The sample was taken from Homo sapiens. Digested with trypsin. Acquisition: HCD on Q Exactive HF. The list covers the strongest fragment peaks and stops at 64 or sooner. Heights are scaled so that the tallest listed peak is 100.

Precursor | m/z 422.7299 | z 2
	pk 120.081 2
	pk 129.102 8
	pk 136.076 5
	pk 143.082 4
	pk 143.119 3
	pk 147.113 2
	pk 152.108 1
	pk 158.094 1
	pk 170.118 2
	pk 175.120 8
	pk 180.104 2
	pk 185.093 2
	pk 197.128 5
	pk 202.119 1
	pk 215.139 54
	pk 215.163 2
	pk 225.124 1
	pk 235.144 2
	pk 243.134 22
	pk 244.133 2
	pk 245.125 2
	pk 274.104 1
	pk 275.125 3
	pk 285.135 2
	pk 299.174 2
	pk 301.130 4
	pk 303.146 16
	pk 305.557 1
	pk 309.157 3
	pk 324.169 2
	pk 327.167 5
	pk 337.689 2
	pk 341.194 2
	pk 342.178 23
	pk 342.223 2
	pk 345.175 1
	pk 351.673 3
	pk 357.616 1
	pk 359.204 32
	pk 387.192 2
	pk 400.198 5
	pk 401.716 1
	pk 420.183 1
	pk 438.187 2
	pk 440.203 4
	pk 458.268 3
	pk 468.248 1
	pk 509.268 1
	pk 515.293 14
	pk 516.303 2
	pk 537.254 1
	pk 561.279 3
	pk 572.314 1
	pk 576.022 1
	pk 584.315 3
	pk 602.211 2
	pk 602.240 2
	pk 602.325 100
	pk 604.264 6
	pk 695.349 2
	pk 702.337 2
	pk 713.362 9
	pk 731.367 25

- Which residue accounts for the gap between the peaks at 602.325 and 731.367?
  The spacing of 129.042 matches glutamate (E), whose residue mass is 129.043.

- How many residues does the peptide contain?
  7 residues long.

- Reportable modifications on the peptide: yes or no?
  No, none to report.

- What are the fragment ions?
  158.094 (y1-NH3), 175.120 (y1), 215.139 (a2), 225.124 (b2-H2O), 243.134 (b2), 327.167 (int(ESK-H2O)), 345.175 (int(ESK)), 387.192 (y3), 458.268 (b4), 515.293 (y4), 584.315 (y5-H2O), 602.325 (y5), 713.362 (y6-H2O), 731.367 (y6)

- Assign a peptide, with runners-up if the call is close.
  IESKDPR [90%] / LEVAEQR [5%]
Another sequence also explains some of the peaks.